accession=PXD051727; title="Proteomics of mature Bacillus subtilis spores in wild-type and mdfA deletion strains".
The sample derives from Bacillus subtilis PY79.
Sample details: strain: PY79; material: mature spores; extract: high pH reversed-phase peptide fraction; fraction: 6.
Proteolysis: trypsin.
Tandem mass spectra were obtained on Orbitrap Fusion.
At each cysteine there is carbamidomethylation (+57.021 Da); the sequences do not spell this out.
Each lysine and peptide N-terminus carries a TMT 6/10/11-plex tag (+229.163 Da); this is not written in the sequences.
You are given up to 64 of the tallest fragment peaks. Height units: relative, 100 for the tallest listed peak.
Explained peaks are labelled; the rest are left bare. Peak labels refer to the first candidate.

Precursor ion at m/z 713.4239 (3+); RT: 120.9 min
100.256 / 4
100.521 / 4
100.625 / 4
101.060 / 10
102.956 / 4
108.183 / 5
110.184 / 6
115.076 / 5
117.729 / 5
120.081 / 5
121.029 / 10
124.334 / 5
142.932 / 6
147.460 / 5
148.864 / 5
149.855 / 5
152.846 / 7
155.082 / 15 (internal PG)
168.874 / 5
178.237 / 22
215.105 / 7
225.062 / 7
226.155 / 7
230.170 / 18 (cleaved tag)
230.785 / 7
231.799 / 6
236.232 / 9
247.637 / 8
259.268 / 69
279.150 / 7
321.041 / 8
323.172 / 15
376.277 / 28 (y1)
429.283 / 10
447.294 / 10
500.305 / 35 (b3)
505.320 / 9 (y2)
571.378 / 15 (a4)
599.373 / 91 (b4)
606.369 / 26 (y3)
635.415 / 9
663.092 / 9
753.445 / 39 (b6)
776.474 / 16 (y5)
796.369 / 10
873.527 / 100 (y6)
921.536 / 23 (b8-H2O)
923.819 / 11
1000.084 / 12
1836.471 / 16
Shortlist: {"GVNVPGVSVNLPGITEK": "high"}
Mods: only the fixed ones
Calculated monoisotopic mass: 2137.2512 Da
Precursor mass error: -0.6 ppm
Protein's organism: Bacillus subtilis
Measured neutral mass: 2137.250 Da
Stretches of unproven order: G1-N3, P5-G6, V7-L11, G13-I14